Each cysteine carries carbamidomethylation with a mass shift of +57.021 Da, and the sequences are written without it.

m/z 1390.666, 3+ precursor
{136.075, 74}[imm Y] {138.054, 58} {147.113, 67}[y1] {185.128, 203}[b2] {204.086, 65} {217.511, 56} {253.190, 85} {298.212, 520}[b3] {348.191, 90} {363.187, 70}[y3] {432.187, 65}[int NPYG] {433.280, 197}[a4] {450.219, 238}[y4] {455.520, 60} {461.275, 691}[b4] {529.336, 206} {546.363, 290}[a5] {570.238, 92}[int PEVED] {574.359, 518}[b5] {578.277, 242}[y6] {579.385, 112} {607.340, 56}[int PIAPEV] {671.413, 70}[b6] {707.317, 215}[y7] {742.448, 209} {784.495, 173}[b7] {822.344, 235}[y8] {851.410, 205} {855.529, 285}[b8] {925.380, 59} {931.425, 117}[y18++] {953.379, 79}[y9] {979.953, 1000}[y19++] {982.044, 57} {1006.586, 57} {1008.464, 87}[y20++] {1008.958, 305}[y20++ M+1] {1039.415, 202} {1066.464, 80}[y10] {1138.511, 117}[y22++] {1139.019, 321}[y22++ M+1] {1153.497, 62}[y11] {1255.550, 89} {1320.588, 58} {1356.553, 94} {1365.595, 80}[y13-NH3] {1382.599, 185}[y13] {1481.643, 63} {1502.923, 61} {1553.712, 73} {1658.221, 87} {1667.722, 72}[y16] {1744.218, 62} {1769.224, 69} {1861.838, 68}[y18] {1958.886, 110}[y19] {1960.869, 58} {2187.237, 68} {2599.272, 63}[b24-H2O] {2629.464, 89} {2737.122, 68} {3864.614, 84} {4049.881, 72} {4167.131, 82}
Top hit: ALLYLPIAPEVEDPEENPYGPPPDAVQTSLMDEGASSEK at M+1 [0.80]; alternatively ALLYLPIAPEVEDPEEN[Deamidated]PYGPPPDAVQTSLMDEGASSEK [0.10]
Precursor neutral mass: 4168.976 Da (M+1 peak)

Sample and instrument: The sample was prepared from Homo sapiens. Conditions of this sample: method: strong cation exchange fractionation; extract: strong cation exchange peptide fraction; fraction: SCX fraction 3. Digest: trypsin. Precursors were fragmented using HCD.